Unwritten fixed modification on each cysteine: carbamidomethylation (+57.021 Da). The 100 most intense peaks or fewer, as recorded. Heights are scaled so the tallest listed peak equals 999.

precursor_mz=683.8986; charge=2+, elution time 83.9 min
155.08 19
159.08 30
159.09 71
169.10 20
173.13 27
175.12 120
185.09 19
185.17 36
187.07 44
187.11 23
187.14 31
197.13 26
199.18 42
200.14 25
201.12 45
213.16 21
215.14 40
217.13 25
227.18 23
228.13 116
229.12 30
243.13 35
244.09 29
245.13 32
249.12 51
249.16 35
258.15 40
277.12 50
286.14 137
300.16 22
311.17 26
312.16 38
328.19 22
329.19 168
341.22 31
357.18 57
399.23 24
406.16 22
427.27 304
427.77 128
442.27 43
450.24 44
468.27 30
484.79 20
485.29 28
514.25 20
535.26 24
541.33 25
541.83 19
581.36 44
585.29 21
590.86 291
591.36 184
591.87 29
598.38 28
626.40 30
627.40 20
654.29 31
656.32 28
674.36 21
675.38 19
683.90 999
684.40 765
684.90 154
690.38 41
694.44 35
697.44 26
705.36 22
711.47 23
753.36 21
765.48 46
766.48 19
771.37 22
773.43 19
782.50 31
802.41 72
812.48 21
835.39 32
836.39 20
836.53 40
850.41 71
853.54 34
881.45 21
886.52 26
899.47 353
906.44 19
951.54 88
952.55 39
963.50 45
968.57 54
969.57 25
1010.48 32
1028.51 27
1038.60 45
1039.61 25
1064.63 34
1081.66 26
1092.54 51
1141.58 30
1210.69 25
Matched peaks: y1 = 175.12; a2 = 201.12; b2 = 229.12; y3-NH3 = 312.16; y3 = 329.19; y4-NH3 = 468.27; y4 = 485.29; y5-NH3 = 581.36; b5 = 585.29; y5 = 598.38; b6 = 656.32; p-NH3 2+ = 675.38; p 2+ = 683.90; p 2+ M+1 = 684.40; p 2+ M+2 = 684.90; y6-NH3 = 694.44; y6 = 711.47; y7-NH3 = 765.48; y7-NH3 M+1 = 766.48; y7 = 782.50; b9 = 1038.60; b9 M+1 = 1039.61
Top hit: DILDQALLRPGR
Probability: 99%
Could also be: none
Molecular formula: C59H103N19O18 | Error: +7.2 ppm | Intensity explained: 42% | Neutral mass: 1365.783 Da | Peptide ends: one end was not made by the enzyme

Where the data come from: Enzyme: trypsin. Instrument used: Q Exactive.